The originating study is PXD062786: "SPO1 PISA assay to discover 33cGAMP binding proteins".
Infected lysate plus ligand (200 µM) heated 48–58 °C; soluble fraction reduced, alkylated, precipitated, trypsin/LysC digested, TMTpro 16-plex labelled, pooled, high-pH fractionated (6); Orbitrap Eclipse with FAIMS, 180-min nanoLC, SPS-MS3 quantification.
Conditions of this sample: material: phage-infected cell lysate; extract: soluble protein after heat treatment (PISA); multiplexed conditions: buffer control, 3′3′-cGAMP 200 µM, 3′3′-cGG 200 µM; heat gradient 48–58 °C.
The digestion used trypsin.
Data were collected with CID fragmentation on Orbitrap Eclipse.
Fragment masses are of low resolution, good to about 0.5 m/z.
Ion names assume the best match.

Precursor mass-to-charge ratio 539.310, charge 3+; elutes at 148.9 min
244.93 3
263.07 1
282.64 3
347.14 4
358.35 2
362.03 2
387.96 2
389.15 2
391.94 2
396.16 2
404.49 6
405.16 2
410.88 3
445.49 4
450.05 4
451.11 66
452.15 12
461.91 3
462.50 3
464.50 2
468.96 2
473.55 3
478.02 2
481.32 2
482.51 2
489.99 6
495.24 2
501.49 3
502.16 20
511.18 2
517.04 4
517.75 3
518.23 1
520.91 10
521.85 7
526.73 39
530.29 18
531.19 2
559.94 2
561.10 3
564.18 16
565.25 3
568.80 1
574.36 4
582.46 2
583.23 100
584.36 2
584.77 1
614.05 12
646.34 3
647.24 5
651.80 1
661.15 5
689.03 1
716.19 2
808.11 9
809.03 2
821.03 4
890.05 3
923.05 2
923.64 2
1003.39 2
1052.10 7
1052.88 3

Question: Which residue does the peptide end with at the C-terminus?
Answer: K, that is, lysine.

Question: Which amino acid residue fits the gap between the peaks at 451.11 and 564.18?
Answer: The residue matching the gap of 113.07 is leucine or isoleucine (L/I), residue mass 113.08.

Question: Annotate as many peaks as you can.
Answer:
* 451.11 = y1
* 452.15 = y1 13C
* 526.73 = b6++
* 564.18 = y2
* 565.25 = y2 13C
* 583.23 = b7++
* 661.15 = b3
* 808.11 = b4 or y4

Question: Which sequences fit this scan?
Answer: (+304.21)-QDLFDELK(+304.21) (fairly confident)

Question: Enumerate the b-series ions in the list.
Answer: b3, b6 and b7.